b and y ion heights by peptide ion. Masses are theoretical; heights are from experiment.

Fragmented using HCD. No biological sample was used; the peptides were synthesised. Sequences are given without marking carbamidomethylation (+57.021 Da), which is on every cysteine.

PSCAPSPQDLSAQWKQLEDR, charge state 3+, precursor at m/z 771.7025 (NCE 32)
175.119	30	y1
185.092	27	b2
290.146	22	y2
345.123	40	b3
394.717	2	y6 2+
416.160	37	b4
419.188	10	y3
487.756	3	y7 2+
513.213	3	b5
532.273	17	y4
587.304	3	y9 2+
600.245	11	b6
630.820	6	y10 2+
660.331	28	y5
687.362	9	y11 2+
744.876	7	y12 2+
788.426	28	y6
808.905	6	y13 2+
825.356	2	b8
827.388	2	b15 2+
857.431	100	y14 2+
900.947	25	y15 2+
940.383	8	b9
949.474	73	y16 2+
974.505	32	y7
984.992	17	y17 2+
1053.467	2	b10
1065.008	6	y18 2+
1102.564	19	y8
1108.524	8	y19 2+
1173.601	19	y9
1260.633	35	y10
1339.595	2	b13
1373.717	16	y11
1488.744	13	y12
1616.803	2	y13
1713.855	6	y14
1800.887	2	y15
1897.940	2	y16

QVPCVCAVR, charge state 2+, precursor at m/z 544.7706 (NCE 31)
175.119	3	y1
228.134	13	b2
345.224	2	y3
382.681	1	y6 2+
431.207	78	y7 2+
505.255	7	y4
604.324	11	y5
764.354	13	y6
861.407	100	y7

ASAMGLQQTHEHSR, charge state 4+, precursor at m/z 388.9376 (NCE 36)
159.076	36	b2
175.119	64	y1
230.114	4	b3
262.151	47	y2
333.159	35	y5 2+
383.683	15	y6 2+
399.210	99	y3
418.175	5	b5
528.253	100	y4
596.794	9	y10 2+
665.311	59	y5
766.359	58	y6
894.418	28	y7
1022.476	12	y8

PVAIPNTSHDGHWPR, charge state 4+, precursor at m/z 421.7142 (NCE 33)
175.119	32	y1
197.128	46	b2
199.108	6	y4 3+
268.166	100	b3
272.172	80	y2
298.159	8	y4 2+
302.144	2	y7 3+
326.669	6	y5 2+
331.155	3	y8 3+
381.250	39	b4
384.183	8	y6 2+
435.202	10	y11 3+
452.712	45	y7 2+
458.251	44	y3
478.302	5	b5
496.228	22	y8 2+
546.752	17	y9 2+
592.345	1	b6
603.774	21	y10 2+
652.331	67	y5
767.358	46	y6
904.417	16	y7
991.449	13	y8
1092.497	5	y9
1206.540	3	y10

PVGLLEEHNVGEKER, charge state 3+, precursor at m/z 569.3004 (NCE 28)
175.119	5	y1
197.128	14	b2
254.150	6	b3
367.234	5	b4
438.235	3	b8 2+
484.749	6	y8 2+
495.256	6	b9 2+
544.790	1	b10 2+
549.270	7	y9 2+
613.792	6	y10 2+
618.321	11	y5
670.334	21	y11 2+
717.389	4	y6
726.876	4	y12 2+
755.386	100	y13 2+
804.921	30	y14 2+
831.432	8	y7
968.491	3	y8
1097.533	1	y9

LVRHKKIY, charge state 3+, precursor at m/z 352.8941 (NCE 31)
182.081	46	y1
213.160	3	b2
253.664	6	b4 2+
295.165	16	y2
317.711	16	b5 2+
344.711	4	y5 2+
369.261	17	b3
381.758	100	b6 2+
422.761	17	y6 2+
423.260	16	y3
438.301	27	b7 2+
472.295	61	y7 2+
506.320	12	b4
551.355	11	y4
634.415	35	b5
688.414	3	y5
762.510	9	b6

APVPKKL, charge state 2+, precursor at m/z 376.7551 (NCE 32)
132.102	4	y1
169.097	43	b2
243.176	8	y4 2+
260.197	53	y2
268.166	3	b3
341.237	16	y6 2+
388.292	15	y3
485.345	100	y4
584.413	19	y5
681.466	5	y6